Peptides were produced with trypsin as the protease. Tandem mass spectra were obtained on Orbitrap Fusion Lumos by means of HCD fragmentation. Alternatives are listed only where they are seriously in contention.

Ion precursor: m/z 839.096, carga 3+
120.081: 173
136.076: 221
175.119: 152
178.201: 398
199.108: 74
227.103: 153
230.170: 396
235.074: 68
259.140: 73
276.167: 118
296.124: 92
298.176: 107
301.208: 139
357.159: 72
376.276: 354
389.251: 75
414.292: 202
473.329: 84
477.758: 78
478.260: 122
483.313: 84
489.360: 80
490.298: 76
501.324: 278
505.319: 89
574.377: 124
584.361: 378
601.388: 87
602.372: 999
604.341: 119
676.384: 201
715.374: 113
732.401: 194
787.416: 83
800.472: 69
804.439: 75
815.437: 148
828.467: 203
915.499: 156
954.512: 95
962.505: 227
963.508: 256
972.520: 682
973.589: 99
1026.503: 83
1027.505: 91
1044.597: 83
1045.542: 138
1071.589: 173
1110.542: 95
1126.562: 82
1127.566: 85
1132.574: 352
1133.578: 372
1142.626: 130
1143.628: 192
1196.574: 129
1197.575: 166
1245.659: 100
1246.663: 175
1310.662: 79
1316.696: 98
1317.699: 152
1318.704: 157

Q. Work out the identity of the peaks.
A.
b4: 602.372
b8: 972.520
intact tag: 230.170
b4-H2O: 584.361
b3: 501.324
y8-CH4SO M+1: 963.508
y8-CH4SO: 962.505
b6: 828.467
b2: 414.292
y6: 732.401
b9: 1071.589
imm. F: 120.081
y10-CH4SO M+1: 1197.575
b7: 915.499
internal PE: 227.103
y1: 175.119
y7-CH4SO: 815.437
b1: 301.208
b10: 1142.626
y10-CH4SO: 1196.574
a4: 574.377
y5: 604.341
y2: 276.167
y6-NH3: 715.374
b8-H2O: 954.512
y8 M+1: 1027.505
a3: 473.329
b3-H2O: 483.313
y8: 1026.503
y4: 490.298
y3: 389.251
internal TP: 199.108
y2-NH3: 259.140
a6: 800.472
internal SM(ox): 235.074

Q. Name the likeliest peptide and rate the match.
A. (tmt)-ALSTPESGVALSM(ox)FM(ox)QNTLTR
Confidence in the match: near certain, 99%

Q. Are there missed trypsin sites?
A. Missed cleavages: none.

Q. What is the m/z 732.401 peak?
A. Peak at m/z 732.401, assigned y6: the last 6 residues (QNTLTR), charge 1+.